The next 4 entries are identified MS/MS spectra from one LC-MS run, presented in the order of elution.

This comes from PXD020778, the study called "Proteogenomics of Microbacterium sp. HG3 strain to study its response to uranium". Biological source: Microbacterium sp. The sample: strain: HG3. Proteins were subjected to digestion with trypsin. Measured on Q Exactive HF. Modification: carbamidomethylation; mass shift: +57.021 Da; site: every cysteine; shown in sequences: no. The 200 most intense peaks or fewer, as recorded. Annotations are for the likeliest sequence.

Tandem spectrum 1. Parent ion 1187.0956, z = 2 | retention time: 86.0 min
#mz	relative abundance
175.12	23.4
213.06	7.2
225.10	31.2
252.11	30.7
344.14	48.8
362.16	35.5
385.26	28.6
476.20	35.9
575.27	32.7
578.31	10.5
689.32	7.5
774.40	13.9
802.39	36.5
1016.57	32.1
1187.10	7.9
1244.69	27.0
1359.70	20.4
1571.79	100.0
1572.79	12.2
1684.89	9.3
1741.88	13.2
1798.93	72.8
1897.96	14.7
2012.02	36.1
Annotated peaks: 175.12 [y1], 225.10 [b2], 252.11 [internal HN], 344.14 [b3-H2O], 362.16 [b3], 385.26 [y3], 476.20 [b4], 575.27 [b5], 689.32 [b7], 774.40 [a8], 802.39 [b8], 1016.57 [y8], 1244.69 [y10], 1359.70 [y11], 1571.79 [y13], 1572.79 [y13 isotope], 1684.89 [y14], 1741.88 [y15], 1798.93 [y16], 1897.96 [y17], 2012.02 [y18]
Possible peptides:
  SHHNVGGLPDDLDFELIEPLR, probability 99%

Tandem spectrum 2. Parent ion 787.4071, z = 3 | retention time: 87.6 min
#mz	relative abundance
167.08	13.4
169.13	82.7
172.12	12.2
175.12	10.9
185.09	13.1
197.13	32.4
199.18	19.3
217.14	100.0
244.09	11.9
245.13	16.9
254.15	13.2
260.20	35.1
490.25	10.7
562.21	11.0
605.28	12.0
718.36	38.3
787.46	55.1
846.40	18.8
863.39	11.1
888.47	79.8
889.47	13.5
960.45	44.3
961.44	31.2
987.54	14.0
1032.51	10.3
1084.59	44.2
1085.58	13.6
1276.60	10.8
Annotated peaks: 167.08 [internal SP-H2O], 169.13 [internal PV-CO], 185.09 [internal SP], 197.13 [internal PV], 217.14 [a2], 244.09 [internal NE], 245.13 [b2], 254.15 [internal PVG], 260.20 [y2], 490.25 [y4], 605.28 [y5], 718.36 [y6], 846.40 [b7], 888.47 [y8], 889.47 [y8 isotope], 987.54 [y9], 1084.59 [y10]
Possible peptides:
  MLNETKEPVFSPVGLIDDDLK, probability 90%

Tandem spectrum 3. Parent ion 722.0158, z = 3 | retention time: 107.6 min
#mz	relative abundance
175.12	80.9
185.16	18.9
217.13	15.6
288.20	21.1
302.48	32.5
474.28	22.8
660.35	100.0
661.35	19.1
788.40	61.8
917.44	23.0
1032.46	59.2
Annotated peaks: 175.12 [y1], 288.20 [y2], 474.28 [y3], 660.35 [y5], 661.35 [y5 isotope], 788.40 [y6], 917.44 [y7], 1032.46 [y8]
Possible peptides:
  VGSGPFPTELFDEQGEWLR, probability 90%

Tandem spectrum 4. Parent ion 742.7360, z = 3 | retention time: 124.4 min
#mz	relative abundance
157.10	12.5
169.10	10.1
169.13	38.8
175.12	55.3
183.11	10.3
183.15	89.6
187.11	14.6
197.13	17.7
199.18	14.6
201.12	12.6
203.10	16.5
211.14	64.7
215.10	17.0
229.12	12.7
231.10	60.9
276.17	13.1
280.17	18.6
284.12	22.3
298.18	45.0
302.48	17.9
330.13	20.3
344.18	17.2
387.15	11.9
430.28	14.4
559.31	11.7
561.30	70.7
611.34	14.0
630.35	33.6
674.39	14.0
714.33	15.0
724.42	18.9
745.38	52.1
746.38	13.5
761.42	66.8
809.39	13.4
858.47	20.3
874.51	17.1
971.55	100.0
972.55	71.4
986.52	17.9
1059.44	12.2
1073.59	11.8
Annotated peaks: 175.12 [y1], 276.17 [y2], 280.17 [internal VTP-H2O], 298.18 [internal VTP], 330.13 [internal DVD], 387.15 [b4], 561.30 [y5], 674.39 [y6], 714.33 [b7], 761.42 [y7], 809.39 [b8-H2O], 874.51 [y8], 971.55 [y9], 972.55 [y9 isotope]
Possible peptides:
  GDVDDVLLLDVTPLSLGVETR, probability 90%